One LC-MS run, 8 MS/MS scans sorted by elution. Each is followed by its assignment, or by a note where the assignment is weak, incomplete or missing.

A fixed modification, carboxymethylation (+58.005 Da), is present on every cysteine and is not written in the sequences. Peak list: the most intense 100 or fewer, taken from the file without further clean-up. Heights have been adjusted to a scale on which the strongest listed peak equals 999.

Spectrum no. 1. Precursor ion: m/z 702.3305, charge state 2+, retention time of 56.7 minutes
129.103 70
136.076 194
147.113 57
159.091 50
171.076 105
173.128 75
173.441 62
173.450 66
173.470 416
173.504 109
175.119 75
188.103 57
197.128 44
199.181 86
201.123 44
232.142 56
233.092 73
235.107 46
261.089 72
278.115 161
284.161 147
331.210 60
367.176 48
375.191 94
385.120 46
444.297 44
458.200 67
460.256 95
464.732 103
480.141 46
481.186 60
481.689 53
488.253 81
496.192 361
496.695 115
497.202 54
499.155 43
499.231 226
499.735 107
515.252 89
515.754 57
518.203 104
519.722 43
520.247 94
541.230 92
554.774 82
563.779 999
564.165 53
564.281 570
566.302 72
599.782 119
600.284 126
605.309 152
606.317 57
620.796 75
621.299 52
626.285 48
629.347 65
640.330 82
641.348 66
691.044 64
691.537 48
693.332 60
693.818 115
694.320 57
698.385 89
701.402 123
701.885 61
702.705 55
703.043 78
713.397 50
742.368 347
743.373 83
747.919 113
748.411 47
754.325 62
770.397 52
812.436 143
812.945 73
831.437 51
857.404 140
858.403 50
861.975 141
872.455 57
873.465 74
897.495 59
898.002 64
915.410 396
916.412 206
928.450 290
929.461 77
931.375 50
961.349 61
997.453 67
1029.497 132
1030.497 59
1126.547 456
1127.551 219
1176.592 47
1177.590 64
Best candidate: YNPTWHCIVGR
Conf.: 99%
Molecular formula: C63H90N18O17S | Calculated monoisotopic mass: 1402.6452 Da | Error: +0.9 ppm | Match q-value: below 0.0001
Peak identities:
ion	m/z
imm(Y)	136.08
imm(W)	159.09
y1	175.12
y2	232.14
b2-NH3	261.09
b2	278.12
y3	331.21
y4	444.30
b4-H2O	458.20
y7++	464.73
int. NPTW	499.23
y8++	515.25
y8++ isotope	515.75
y9-H2O++	554.77
y9++	563.78
y9++ isotope	564.28
y5	605.31
y5 isotope	606.32
y10++	620.80
y10++ isotope	621.30
prec-H2O++	693.33
prec-NH3++	693.82
prec-NH3++ isotope	694.32
y6	742.37
y6 isotope	743.37
y7	928.45
y7 isotope	929.46
y8	1029.50
y8 isotope	1030.50
y9	1126.55
y9 isotope	1127.55

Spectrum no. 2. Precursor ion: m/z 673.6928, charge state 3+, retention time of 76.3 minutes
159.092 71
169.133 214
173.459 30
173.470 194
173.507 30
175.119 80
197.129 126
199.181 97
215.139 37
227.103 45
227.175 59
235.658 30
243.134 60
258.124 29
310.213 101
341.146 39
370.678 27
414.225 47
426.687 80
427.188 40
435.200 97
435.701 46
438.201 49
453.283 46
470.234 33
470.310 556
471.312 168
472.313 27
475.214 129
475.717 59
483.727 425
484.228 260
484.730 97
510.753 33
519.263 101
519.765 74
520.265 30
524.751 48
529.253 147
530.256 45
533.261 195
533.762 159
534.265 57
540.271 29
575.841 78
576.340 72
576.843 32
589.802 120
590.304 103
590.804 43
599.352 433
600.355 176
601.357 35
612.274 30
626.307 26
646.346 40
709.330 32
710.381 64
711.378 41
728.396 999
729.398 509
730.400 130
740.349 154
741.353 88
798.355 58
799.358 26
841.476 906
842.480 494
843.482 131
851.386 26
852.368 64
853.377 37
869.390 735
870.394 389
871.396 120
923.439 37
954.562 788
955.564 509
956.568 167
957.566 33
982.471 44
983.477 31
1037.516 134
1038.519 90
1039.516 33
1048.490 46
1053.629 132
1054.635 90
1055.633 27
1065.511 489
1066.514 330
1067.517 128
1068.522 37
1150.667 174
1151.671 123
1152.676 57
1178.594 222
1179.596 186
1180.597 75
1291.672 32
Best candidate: AWRDPNEPVLLEEPVVR
Conf.: 99%
Molecular formula: C91H143N25O27 | Calculated monoisotopic mass: 2018.0585 Da | Error: -1.0 ppm | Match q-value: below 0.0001
Peak identities:
ion	m/z
imm(W)	159.09
int. PV-CO	169.13
y1	175.12
int. PV	197.13
int. LL-CO	199.18
int. LE-CO	215.14
int. EP	227.10
int. LL	227.18
y4++	235.66
int. LE	243.13
b2	258.12
int. PVL	310.21
int. PNE	341.15
b6++	370.68
b3	414.23
b7-NH3++	426.69
b7-NH3++ isotope	427.19
b7++	435.20
b7++ isotope	435.70
int. PNEP	438.20
y4-NH3	453.28
y4	470.31
y4 isotope	471.31
y4 2nd isotope	472.31
b8-NH3++	475.21
b8-NH3++ isotope	475.72
b8++	483.73
b8++ isotope	484.23
b8++ 2nd isotope	484.73
b9-NH3++	524.75
b4	529.25
b4 isotope	530.26
b9++	533.26
b9++ isotope	533.76
b9++ 2nd isotope	534.27
y10++	575.84
y10++ isotope	576.34
y10++ 2nd isotope	576.84
b10++	589.80
b10++ isotope	590.30
b10++ 2nd isotope	590.80
y5	599.35
y5 isotope	600.36
y5 2nd isotope	601.36
b5	626.31
b11++	646.35
y6-H2O	710.38
y6-H2O isotope	711.38
y6	728.40
y6 isotope	729.40
y6 2nd isotope	730.40
b6	740.35
b6 isotope	741.35
y7	841.48
y7 isotope	842.48
y7 2nd isotope	843.48
b7-H2O	851.39
b7-NH3	852.37
b7-NH3 isotope	853.38
b7	869.39
b7 isotope	870.39
b7 2nd isotope	871.40
y8	954.56
y8 isotope	955.56
y8 2nd isotope	956.57
y8 3rd isotope	957.57
a9	1037.52
a9 isotope	1038.52
a9 2nd isotope	1039.52
b9-NH3	1048.49
y9	1053.63
y9 isotope	1054.64
y9 2nd isotope	1055.63
b9	1065.51
b9 isotope	1066.51
b9 2nd isotope	1067.52
b9 3rd isotope	1068.52
b10	1178.59
b10 isotope	1179.60
b10 2nd isotope	1180.60
b11	1291.67

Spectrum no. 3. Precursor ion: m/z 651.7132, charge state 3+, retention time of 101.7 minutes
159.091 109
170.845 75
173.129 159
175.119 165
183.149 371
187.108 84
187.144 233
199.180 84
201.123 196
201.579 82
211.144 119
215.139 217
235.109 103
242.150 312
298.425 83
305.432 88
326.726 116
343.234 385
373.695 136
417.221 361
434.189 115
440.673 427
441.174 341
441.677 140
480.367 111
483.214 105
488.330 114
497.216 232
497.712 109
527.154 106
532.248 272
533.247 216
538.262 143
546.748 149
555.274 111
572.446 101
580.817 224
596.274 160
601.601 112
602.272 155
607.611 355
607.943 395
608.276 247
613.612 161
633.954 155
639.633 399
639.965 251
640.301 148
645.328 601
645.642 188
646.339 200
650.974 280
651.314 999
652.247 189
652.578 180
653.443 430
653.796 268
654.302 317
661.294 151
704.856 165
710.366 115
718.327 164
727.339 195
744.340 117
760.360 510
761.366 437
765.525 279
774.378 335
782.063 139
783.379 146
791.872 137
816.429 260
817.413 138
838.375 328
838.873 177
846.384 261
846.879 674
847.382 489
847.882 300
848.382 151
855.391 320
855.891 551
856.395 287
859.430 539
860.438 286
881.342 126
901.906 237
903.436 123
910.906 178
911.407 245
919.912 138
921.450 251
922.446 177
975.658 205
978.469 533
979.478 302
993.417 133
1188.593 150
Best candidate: VM[Oxidation]REEIFGPILPIVPVK
Conf.: 99%
Molecular formula: C92H153N21O23S | Calculated monoisotopic mass: 1952.1169 Da | Error: +0.4 ppm | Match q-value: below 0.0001
Peak identities:
ion	m/z
y6++	326.73
y3	343.23
y9++	488.33
b4	532.25
b9++	538.26
b5	661.29
y7	765.53
b6	774.38
b7-H2O	903.44
b7	921.45
b7 isotope	922.45
y9	975.66
b8	978.47
b8 isotope	979.48
b10	1188.59

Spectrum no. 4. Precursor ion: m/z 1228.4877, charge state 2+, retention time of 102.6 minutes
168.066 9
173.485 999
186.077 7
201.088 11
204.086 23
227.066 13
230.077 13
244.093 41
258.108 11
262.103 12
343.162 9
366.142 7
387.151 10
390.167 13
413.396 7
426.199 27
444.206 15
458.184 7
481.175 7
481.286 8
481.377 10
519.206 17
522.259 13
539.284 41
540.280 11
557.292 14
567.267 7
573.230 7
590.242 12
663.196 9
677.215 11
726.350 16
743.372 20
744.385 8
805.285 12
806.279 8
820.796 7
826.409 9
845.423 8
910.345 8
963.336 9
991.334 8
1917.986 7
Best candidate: DNLTLWTSDSAGEECDAAEGAEN
Conf.: 90%
Molecular formula: C98H146N26O46S | Calculated monoisotopic mass: 2454.9605 Da | Error: +0.1 ppm | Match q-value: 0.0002
Peak identities:
ion	m/z
b2	230.08
y2-H2O	244.09
y2	262.10
b3	343.16
y4	390.17
b4-H2O	426.20
b4	444.21
y5	519.21
b5-H2O	539.28
b5	557.29
y6	590.24
b6-NH3	726.35
b6	743.37
b7-H2O	826.41

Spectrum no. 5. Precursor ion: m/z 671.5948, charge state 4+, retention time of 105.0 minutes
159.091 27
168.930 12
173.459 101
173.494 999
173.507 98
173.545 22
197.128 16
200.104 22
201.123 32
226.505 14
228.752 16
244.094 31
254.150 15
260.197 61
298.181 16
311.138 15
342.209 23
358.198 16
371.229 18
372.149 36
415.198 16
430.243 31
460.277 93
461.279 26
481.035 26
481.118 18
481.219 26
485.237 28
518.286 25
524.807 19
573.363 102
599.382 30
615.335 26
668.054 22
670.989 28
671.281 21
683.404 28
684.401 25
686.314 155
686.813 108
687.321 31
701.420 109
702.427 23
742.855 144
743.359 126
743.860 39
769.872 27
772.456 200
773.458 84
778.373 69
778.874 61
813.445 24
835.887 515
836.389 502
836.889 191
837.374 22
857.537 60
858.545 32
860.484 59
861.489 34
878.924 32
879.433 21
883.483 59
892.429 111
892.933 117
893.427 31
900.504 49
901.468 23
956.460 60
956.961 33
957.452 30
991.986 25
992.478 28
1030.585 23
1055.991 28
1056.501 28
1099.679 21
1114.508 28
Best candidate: KLEGEASDFHEQIADLQAQIAELK
Conf.: 99%
Molecular formula: C117H187N31O41 | Calculated monoisotopic mass: 2682.3501 Da | Error: +0.0 ppm | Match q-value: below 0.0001
Peak identities:
ion	m/z
int. QA	200.10
y2	260.20
y6-H2O++	342.21
b3	371.23
y4	460.28
y4 isotope	461.28
y5	573.36
y6-H2O	683.40
y6-H2O isotope	684.40
b12++	686.31
b12++ isotope	686.81
b12++ 2nd isotope	687.32
y6	701.42
y6 isotope	702.43
b13++	742.86
b13++ isotope	743.36
b13++ 2nd isotope	743.86
y7	772.46
y7 isotope	773.46
b14++	778.37
b14++ isotope	778.87
b15++	835.89
b15++ isotope	836.39
b15++ 2nd isotope	836.89
y8-NH3	883.48
b16++	892.43
b16++ isotope	892.93
b16++ 2nd isotope	893.43
b17++	956.46
b17++ isotope	956.96
b18++	991.99
b10	1114.51

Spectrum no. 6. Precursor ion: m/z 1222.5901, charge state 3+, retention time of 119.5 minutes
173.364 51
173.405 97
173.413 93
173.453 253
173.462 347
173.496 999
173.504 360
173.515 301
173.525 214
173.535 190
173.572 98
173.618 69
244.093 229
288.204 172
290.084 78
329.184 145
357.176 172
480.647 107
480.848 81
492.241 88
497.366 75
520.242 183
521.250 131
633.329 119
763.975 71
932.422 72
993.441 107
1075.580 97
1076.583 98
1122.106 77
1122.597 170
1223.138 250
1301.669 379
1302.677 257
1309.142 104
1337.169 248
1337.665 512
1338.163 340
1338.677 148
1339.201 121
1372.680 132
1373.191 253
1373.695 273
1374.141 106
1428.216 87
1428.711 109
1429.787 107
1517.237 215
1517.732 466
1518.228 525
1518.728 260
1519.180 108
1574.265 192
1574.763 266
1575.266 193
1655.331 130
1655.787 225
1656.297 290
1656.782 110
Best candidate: DAGIYICQAGDEESSADLQVLKPEPELIYGDLR
Conf.: 90%
Molecular formula: C159H249N39O58S | Calculated monoisotopic mass: 3664.7454 Da | Error: +0.8 ppm | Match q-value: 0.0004
Peak identities:
ion	m/z
b3	244.09
y2	288.20
a4	329.18
b4	357.18
b5	520.24
b5 isotope	521.25
b6	633.33
b9	993.44
y9	1075.58
y9 isotope	1076.58
y20++	1122.11
y11	1301.67
y11 isotope	1302.68
y24++	1337.17
y24++ isotope	1337.67
y24++ 2nd isotope	1338.16
y25++	1372.68
y25++ isotope	1373.19
y25++ 2nd isotope	1373.70
y26-NH3++	1428.22
y26-NH3++ isotope	1428.71
y12	1429.79
y27++	1517.24
y27++ isotope	1517.73
y27++ 2nd isotope	1518.23
y27++ 3rd isotope	1518.73
y29++	1655.33

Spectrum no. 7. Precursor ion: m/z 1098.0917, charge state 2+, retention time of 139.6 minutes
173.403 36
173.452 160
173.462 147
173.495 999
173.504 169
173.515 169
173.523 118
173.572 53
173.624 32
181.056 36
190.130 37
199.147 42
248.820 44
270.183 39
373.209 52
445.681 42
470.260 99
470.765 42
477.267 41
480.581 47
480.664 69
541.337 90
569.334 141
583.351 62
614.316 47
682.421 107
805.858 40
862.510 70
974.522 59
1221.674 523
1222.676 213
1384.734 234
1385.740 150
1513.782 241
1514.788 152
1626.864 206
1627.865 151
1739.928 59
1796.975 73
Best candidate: VPTTGIIEYPFDLQSVIFR
Conf.: 90%
Molecular formula: C104H159N23O29 | Calculated monoisotopic mass: 2194.1674 Da | Error: +0.7 ppm | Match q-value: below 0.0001
Peak identities:
ion	m/z
a3	270.18
int. TTGI	373.21
a6	541.34
b6	569.33
int. PTTGII	583.35
b7	682.42
b9	974.52
y10	1221.67
y10 isotope	1222.68
y11	1384.73
y11 isotope	1385.74
y12	1513.78
y12 isotope	1514.79
y13	1626.86
y13 isotope	1627.87
y15	1796.98

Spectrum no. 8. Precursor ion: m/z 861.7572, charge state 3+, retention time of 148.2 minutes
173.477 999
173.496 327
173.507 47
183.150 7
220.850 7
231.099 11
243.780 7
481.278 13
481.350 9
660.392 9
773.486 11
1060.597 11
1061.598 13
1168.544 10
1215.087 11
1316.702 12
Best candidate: MVYSTCSLNPIEDEAVIASLLEK
Conf.: 60%
Also possible: anything else - 40%
Peak identities:
ion	m/z
y6	660.39
y7	773.49
y21-NH3++	1168.54
y12	1316.70

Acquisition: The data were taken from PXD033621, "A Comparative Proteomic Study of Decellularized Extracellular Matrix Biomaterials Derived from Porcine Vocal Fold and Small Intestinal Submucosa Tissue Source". Derived from Sus scrofa. Recorded for this sample: material: vocal fold; treatment: decellularized. Protease used: trypsin. Mass spectrometer: Orbitrap Fusion.